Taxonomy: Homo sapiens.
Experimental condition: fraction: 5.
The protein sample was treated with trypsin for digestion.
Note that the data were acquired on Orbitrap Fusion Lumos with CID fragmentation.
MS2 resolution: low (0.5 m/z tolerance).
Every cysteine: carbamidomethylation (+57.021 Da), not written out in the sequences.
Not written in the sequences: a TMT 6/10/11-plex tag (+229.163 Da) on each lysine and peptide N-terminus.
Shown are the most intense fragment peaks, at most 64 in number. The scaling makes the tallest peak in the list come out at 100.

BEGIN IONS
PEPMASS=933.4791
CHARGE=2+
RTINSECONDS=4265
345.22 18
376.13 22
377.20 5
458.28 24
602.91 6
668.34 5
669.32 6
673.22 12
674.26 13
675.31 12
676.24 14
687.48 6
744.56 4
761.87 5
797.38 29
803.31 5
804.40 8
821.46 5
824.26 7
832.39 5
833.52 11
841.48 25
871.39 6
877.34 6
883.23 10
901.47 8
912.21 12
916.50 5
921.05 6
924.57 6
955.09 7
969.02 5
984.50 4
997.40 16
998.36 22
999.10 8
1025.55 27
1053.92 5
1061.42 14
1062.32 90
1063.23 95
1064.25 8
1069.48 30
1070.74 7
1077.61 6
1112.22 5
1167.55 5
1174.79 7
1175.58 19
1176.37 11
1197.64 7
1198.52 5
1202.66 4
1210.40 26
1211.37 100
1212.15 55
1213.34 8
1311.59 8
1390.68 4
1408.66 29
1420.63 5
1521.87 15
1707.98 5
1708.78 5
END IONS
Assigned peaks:
m/z 376.13: y1
m/z 668.34: y3
m/z 797.38: y4
m/z 1025.55: y6
m/z 1197.64: y8
m/z 1311.59: y9
m/z 1408.66: y10
m/z 1521.87: y11
m/z 345.22: b1
m/z 458.28: b2
m/z 669.32: b4
m/z 841.48: b6
m/z 1069.48: b8
m/z 1390.68: y10-18
m/z 924.57: parent-18^2+
m/z 377.20: y1 iso1
Ranked matches:
  DLPNGDIDEYEK | almost certain, 99%
Mods: only the fixed ones; Elemental formula: C76[13C]8H130N16[15N]2O29; Monoisotopic mass: 1864.9460 Da; Explained intensity: 27%; Protein: ATP-dependent RNA helicase DDX50 (DDX50, Q9BQ39); Residues: 95-106; Neutral mass: 1864.944 Da; Order not shown by the fragments: G5-D6, I7-D8, Y10-E11